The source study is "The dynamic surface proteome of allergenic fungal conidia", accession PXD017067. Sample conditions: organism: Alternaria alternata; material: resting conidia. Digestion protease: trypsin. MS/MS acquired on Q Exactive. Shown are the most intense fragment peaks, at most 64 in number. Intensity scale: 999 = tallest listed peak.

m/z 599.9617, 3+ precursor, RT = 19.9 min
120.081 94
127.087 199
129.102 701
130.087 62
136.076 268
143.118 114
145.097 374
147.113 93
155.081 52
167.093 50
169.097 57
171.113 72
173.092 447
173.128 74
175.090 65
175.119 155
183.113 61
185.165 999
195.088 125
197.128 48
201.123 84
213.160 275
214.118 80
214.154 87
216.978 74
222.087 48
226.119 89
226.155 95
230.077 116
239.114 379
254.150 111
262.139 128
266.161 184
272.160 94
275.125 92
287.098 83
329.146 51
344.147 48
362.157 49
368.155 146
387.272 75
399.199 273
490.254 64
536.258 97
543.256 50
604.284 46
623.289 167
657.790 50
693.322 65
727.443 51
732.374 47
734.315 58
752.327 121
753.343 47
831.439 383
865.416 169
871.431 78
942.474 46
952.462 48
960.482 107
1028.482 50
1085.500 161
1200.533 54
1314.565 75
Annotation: 136.076 (Y immonium), 185.165 (a2), 213.160 (b2), 254.150 (internal VTA-H2O), 262.139 (y2), 272.160 (internal VTA), 287.098 (internal NDG), 329.146 (internal VND), 344.147 (internal SHH-H2O), 362.157 (internal SHH), 368.155 (y6-NH3++), 399.199 (y3), 490.254 (internal SHHK), 536.258 (y4), 543.256 (y9++), 623.289 (y5), 657.790 (y11++), 734.315 (y6-H2O), 752.327 (y6), 865.416 (y7), 1028.482 (y8), 1085.500 (y9), 1200.533 (y10), 1314.565 (y11)
Match: LVTAVNDGYLESHHKD
Estimated probability: 0.99
PTMs: none
Calculated mass: 1796.8693 Da
Matched intensity: 41%
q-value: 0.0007
Measured neutral mass: 1796.863 Da
Cleavage: one end was not made by the enzyme